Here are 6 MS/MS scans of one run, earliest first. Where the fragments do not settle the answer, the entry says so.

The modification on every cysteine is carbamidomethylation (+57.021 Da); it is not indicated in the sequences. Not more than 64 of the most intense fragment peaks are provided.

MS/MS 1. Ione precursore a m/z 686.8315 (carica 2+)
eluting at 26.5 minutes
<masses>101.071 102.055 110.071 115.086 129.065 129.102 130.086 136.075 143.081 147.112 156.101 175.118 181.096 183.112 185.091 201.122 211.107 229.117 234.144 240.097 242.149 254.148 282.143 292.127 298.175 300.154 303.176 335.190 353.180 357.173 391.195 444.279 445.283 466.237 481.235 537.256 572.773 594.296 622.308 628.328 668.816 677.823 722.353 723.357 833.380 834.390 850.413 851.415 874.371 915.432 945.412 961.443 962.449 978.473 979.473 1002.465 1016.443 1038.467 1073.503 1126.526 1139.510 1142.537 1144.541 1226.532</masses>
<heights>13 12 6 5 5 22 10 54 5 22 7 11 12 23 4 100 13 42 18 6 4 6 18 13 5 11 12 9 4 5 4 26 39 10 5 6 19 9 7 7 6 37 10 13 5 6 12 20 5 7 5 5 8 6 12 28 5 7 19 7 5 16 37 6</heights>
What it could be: none found
Measured neutral mass: 1371.648 Da

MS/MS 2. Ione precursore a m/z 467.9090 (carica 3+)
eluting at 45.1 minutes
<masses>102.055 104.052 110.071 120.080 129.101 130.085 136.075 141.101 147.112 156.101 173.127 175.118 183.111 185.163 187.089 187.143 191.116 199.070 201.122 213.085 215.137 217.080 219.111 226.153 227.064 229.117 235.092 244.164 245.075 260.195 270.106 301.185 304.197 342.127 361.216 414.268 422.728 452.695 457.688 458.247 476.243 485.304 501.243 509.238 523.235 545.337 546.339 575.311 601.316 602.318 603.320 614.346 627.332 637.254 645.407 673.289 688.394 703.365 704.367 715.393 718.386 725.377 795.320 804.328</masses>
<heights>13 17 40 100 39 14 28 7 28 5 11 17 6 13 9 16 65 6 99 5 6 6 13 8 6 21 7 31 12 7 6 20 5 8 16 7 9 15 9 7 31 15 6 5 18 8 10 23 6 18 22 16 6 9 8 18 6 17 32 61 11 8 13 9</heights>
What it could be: no confident match
Measured neutral mass: 1400.705 Da

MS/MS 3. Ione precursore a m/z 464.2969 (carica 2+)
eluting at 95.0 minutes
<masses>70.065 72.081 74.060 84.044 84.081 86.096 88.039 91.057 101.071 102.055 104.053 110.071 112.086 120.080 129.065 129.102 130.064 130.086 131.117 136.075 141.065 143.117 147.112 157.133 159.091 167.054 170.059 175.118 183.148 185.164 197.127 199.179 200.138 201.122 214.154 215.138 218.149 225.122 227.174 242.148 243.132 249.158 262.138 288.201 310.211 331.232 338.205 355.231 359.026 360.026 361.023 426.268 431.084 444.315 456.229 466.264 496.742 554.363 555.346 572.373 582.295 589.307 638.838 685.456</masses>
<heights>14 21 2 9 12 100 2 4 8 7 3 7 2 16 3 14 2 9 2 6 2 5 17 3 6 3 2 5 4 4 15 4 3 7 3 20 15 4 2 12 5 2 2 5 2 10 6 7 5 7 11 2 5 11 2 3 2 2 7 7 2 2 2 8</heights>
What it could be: no reliable match
Measured neutral mass: 926.579 Da

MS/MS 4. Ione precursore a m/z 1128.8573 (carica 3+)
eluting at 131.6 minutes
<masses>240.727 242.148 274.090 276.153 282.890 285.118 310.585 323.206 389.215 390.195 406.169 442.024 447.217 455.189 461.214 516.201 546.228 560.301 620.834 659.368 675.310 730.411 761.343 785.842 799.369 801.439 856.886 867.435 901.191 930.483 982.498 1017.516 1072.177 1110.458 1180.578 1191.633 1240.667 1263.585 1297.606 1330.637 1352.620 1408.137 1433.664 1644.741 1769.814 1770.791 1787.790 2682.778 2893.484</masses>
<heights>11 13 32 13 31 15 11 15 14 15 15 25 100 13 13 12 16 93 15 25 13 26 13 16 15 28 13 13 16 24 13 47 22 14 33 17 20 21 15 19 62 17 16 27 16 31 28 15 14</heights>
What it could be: none found
Measured neutral mass: 3383.550 Da

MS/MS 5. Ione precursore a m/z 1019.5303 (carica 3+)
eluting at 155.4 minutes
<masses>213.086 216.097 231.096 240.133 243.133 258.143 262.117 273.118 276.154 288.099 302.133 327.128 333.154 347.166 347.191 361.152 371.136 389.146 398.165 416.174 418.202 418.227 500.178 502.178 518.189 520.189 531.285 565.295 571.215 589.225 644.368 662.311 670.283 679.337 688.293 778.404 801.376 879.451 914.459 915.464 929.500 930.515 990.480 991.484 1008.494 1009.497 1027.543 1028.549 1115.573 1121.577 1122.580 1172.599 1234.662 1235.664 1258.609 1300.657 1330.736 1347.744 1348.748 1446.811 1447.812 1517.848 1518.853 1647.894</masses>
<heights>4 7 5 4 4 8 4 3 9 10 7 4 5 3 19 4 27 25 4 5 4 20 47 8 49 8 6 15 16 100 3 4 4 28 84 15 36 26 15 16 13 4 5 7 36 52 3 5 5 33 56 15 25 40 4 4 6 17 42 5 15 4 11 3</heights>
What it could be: unassigned
Measured neutral mass: 3055.569 Da
Several fragments fit a peptide of similar m/z: SANMLAQETAQLEEQLQGWGEVILAGDR (3+, m/z 1019.83): b3 273.12, y3 347.17, y4 418.20, y5 531.29, y6 644.37, y9 929.50, y11 1172.60, b12 1258.61, y12 1300.66

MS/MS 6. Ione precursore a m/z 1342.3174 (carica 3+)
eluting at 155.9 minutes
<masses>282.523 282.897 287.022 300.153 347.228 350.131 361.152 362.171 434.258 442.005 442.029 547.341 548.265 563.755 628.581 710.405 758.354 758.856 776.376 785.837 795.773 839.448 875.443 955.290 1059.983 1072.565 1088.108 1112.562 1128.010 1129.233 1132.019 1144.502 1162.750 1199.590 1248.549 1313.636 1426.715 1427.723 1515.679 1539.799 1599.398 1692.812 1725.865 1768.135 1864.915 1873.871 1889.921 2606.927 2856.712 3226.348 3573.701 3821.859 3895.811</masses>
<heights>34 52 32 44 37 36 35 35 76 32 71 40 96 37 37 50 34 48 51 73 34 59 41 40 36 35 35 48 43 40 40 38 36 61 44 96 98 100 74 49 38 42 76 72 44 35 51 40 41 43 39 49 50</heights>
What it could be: unidentified
Measured neutral mass: 4023.930 Da

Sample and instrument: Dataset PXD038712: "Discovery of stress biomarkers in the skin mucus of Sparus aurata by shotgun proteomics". Material from Sparus aurata was analysed. The proteins had been digested by trypsin. Spectrometer: Q Exactive.